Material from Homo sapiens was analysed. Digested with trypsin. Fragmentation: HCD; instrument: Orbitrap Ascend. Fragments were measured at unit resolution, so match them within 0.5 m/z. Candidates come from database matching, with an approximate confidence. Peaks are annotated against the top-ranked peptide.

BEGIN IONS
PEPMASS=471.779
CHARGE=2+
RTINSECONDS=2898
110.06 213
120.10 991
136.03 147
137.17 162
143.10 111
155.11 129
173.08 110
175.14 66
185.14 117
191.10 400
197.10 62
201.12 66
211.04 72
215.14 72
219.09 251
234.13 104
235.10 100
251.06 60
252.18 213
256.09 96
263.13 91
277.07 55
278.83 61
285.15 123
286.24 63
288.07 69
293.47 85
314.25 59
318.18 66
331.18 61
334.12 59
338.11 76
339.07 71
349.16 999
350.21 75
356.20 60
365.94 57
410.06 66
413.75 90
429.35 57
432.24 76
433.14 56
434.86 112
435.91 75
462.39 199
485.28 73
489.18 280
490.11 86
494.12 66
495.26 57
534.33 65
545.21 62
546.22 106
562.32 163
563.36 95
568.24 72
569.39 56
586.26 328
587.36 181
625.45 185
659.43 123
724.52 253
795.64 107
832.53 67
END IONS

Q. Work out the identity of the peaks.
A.
136.03 immonium Y
137.17 y1-H2O
155.11 y1
191.10 a2
201.12 b2-H2O
219.09 b2
234.13 y2-H2O
252.18 y2
318.18 b3
331.18 y3-H2O
349.16 y3
350.21 y3 isotope
462.39 y4
625.45 y5
724.52 y6
795.64 y7

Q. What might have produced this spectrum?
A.
1. FAVYLPPK[Label:13C(6)15N(2)] - confident, 99%

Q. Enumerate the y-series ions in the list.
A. y1, y2, y3, y4, y5, y6 and y7.

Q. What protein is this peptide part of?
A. S-formylglutathione hydrolase (ESD, P10768), residues 32 to 39.